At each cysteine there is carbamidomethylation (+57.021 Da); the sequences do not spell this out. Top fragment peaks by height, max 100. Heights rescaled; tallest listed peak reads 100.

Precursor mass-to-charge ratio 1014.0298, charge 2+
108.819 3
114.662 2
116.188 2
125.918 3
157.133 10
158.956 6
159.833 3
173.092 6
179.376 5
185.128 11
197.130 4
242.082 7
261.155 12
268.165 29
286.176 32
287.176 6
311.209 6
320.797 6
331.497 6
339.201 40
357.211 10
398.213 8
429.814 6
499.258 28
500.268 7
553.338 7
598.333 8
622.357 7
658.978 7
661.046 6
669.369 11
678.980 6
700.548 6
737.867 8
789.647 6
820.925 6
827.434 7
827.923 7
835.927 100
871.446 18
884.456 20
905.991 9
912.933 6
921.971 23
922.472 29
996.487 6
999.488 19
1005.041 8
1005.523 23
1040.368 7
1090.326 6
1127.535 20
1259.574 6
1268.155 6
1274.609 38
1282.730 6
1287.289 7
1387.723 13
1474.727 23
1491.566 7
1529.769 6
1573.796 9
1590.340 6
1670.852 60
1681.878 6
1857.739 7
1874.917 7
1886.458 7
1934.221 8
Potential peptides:
1) AITAPVSLFQDSQAVTHNK 99%
PTMs: none
Precursor error: -1.6 ppm
Intensity explained: 70%
Bonds covered: 14 of 18
Peak annotations:
* 157.13 = a2
* 173.09 = TA internal
* 185.13 = b2
* 197.13 = PV internal
* 261.16 = y2
* 268.17 = b3-H2O
* 286.18 = b3
* 339.20 = b4-H2O
* 357.21 = b4
* 398.21 = y3
* 499.26 = y4
* 553.34 = b6
* 598.33 = y5
* 622.36 = b7-H2O
* 669.37 = y6
* 737.87 = y13²⁺
* 835.93 = y15²⁺
* 871.45 = y16²⁺
* 884.46 = y8
* 921.97 = y17²⁺
* 922.47 = y17²⁺ M+1
* 999.49 = y9
* 1005.52 = p-NH3²⁺
* 1127.54 = y10
* 1274.61 = y11
* 1474.73 = y13
* 1573.80 = y14
* 1670.85 = y15

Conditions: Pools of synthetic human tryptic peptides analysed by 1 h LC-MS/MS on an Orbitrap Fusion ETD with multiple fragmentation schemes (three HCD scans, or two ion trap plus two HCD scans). Experimental condition: run type: standard. Fragmentation by HCD. The sample consists of synthetic peptides.